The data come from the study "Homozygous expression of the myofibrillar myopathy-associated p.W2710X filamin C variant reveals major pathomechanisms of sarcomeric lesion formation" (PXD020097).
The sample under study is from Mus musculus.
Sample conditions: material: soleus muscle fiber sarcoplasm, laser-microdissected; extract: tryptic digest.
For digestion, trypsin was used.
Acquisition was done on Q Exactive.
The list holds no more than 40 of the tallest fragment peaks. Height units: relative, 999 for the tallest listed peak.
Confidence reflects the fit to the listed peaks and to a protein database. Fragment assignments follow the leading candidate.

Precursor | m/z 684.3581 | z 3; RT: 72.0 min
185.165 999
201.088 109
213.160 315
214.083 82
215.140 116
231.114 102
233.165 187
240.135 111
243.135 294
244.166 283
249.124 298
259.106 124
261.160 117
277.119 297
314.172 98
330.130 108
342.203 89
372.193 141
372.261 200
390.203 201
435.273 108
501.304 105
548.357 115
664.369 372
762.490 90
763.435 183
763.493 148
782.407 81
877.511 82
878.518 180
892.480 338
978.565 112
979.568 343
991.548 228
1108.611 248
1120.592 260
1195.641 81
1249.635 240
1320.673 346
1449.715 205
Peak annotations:
| m/z | ion |
|---|---|
| 244.166 | y2 |
| 372.261 | y3 |
| 501.304 | y4 |
| 664.369 | y5 |
| 763.435 | y6 |
| 892.480 | y7 |
| 991.548 | y8 |
| 1120.592 | y9 |
| 1249.635 | y10 |
| 1320.673 | y11 |
| 1449.715 | y12 |
| 213.160 | b2 |
| 342.203 | b3 |
| 185.165 | a2 |
| 201.088 | internal EA |
| 215.140 | internal IE-CO |
| 233.165 | internal FL-CO |
| 243.135 | internal IE |
| 249.124 | internal EF-CO |
| 259.106 | internal EF-H2O |
| 261.160 | internal FL |
| 277.119 | internal EF |
| 314.172 | internal LEA |
| 330.130 | internal EAE |
| 372.193 | internal IEF-H2O |
| 390.203 | internal IEF |
Peptide call: VIEFLEAEEVEVYEKPK - 99%
Molecular formula: C95H147N19O31
Precursor mass error: +0.7 ppm
Intensity explained: 77%
Bonds covered: 13 of 16
Source protein: Titin (Ttn, A2ASS6)
Taxon: Mus musculus
Observed mass: 2050.052 Da
Stretches of unproven order: V1-I2, F4-L5, P16-K17